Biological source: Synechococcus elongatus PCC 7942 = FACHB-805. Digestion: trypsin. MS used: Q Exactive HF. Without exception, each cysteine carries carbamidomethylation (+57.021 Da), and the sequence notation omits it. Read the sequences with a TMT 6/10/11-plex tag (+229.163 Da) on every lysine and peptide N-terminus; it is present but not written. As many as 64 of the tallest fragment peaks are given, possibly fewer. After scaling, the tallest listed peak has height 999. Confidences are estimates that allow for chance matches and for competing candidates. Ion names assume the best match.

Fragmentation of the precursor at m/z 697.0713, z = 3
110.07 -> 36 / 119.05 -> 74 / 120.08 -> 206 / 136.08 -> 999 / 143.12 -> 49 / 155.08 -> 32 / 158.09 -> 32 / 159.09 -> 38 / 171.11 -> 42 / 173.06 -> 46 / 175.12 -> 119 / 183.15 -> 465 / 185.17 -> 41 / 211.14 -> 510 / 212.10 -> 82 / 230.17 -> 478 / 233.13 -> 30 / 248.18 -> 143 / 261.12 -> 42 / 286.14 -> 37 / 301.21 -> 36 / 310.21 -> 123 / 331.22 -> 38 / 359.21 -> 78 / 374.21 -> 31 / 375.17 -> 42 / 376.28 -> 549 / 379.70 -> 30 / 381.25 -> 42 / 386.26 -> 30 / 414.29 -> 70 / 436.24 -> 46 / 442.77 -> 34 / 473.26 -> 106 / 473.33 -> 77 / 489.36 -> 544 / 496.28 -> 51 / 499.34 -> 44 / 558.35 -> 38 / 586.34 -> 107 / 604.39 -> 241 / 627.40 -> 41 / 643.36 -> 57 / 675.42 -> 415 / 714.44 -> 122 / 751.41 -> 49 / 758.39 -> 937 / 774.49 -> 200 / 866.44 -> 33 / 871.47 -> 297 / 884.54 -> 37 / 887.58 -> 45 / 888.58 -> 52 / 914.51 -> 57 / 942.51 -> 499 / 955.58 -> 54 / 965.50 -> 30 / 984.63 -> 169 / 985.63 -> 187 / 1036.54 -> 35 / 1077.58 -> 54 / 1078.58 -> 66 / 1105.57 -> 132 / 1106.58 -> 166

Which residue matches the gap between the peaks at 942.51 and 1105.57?
The separation is 163.06, consistent with tyrosine (Y) at residue mass 163.06.

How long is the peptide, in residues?
Its length is 16 residues.

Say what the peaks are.
376.28,y1
489.36,y2
604.39,y3
675.42,y4
774.49,y5
887.58,y6
984.63,y7
359.21,b1
473.26,b3
586.34,b4
643.36,b5
758.39,b6
871.47,b7
942.51,b8
1105.57,b9
331.22,a1
558.35,a4
914.51,a8
1077.58,a9
143.12,internal GL-CO
171.11,internal GL
173.06,internal GD
183.15,internal PL-CO
211.14,internal PL
233.13,internal YP-CO
261.12,internal YP
286.14,internal LGD
310.21,internal PLV
374.21,internal YPL
381.25,internal PLVA
496.28,internal PLVAD
136.08,immonium Y
230.17,cleaved tag
985.63,y7 iso1
1078.58,a9 iso1
1106.58,b9 iso1

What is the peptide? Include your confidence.
1) EGGLGDLAYPLVADLK (confidence 0.99)

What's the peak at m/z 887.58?
Ion: y6. m/z: 887.58. Corresponds to the last 6 residues (LVADLK), charge 1+.

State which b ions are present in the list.
b1, b3, b4, b5, b6, b7, b8 and b9.

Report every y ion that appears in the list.
y1, y2, y3, y4, y5, y6 and y7.

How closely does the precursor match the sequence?
By calculation the m/z is 697.0697, which means an error of +2.3 ppm.